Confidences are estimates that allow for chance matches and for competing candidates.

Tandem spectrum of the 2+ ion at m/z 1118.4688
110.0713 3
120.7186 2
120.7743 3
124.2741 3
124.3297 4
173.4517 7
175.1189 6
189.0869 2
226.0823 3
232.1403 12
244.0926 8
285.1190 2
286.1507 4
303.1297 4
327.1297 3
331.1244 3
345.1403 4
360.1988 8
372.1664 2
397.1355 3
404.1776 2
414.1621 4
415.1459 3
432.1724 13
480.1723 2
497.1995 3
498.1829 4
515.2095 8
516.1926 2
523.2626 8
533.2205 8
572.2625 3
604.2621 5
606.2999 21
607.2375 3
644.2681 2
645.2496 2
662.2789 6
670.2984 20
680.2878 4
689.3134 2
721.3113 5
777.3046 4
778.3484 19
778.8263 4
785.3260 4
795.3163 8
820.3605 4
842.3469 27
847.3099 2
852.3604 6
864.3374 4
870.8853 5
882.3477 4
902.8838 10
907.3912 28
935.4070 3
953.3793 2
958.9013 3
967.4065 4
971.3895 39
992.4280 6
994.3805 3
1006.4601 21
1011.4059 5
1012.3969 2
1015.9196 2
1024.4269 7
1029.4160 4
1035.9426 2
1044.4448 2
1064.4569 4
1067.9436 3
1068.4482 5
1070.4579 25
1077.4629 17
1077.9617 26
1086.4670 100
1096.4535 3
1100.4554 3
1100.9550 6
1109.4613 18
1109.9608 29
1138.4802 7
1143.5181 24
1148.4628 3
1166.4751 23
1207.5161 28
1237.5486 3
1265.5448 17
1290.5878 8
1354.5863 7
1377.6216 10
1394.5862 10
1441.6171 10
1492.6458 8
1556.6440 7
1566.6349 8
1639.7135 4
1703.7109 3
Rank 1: TSNETFDSFHVEGDM(ox)YQGR
Confidence: 99%
Lower-ranked matches: none close
Modifications: oxidation on M15
Elemental formula: C94H134N26O36S
Monoisotopic mass: 2234.9175 Da
Mass error: +2.5 ppm
Explained intensity: 88%
Backbone bonds with an ion: 18 of 18
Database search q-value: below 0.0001
Fragment matches: 1086.4670 is prec-CH4SO++ | 971.3895 is y8 | 1109.9608 is prec-NH3++ | 1207.5161 is y10 | 907.3912 is y8-CH4SO | 842.3469 is y7 | 1070.4579 is y9 | 1143.5181 is y10-CH4SO | 1166.4751 is b10 | 606.2999 is y5-CH4SO | 1006.4601 is y9-CH4SO | 670.2984 is y5 | 778.3484 is y7-CH4SO | 1109.4613 is prec-H2O++ | 1265.5448 is b11 | 432.1724 is b4 | 232.1403 is y2 | 1377.6216 is y12-CH4SO | 902.8838 is y15++ | 1441.6171 is y12 | 1394.5862 is b12 | 1566.6349 is b14 | 1492.6458 is y13-CH4SO | 360.1988 is y3 | 244.0926 is internal-NE | 523.2626 is y4 | 533.2205 is b5 | 795.3163 is b7 | 515.2095 is b5-H2O | 1290.5878 is y11-CH4SO | 1138.4802 is a10 | 1556.6440 is y13 | 1354.5863 is y11 | 1024.4269 is y17++ | 175.1189 is y1 | 852.3604 is y14++ | 662.2789 is b6-H2O | 992.4280 is y17-CH4SO++ | 1068.4482 is y18++ iso1 | 870.8853 is y15-CH4SO++ | 721.3113 is y12++ | 1011.4059 is b9-H2O | 604.2621 is y10++ | 303.1297 is b3 | 345.1403 is internal-NET | 882.3477 is b8 | 1639.7135 is y14-CH4SO | 778.8263 is y13++ | 414.1621 is b4-H2O | 777.3046 is b7-H2O | 967.4065 is y16++ | 1029.4160 is b9 | 864.3374 is b8-H2O | 785.3260 is y6 | 820.3605 is y14-CH4SO++ | 680.2878 is b6 | 415.1459 is b4-NH3 | 327.1297 is internal-NET-H2O | 1067.9436 is y18++ | 1237.5486 is a11 | 935.4070 is y16-CH4SO++ | 572.2625 is y10-CH4SO++ | 1148.4628 is b10-H2O | 1703.7109 is y14 | 331.1244 is internal-SNE | 497.1995 is internal-FDSF | 110.0713 is immonium H | 994.3805 is b17-NH3++ | 226.0823 is internal-NE-H2O | 689.3134 is y12-CH4SO++ | 953.3793 is y8-H2O | 1015.9196 is y17-NH3++ | 285.1190 is b3-H2O | 1035.9426 is y18-CH4SO++ | 1012.3969 is b9-NH3 | 189.0869 is b2 | 516.1926 is b5-NH3 | 372.1664 is internal-SFH | 404.1776 is a4

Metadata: Species listed for the study: Sulfurospirillum multivorans and Sulfurospirillum cavolei NBRC 109482. Sample conditions: material: cells; extract: crude extract, short SDS gel cleanup. The protease here was trypsin. For these measurements the instrument was Orbitrap Fusion and fragmentation was done by HCD.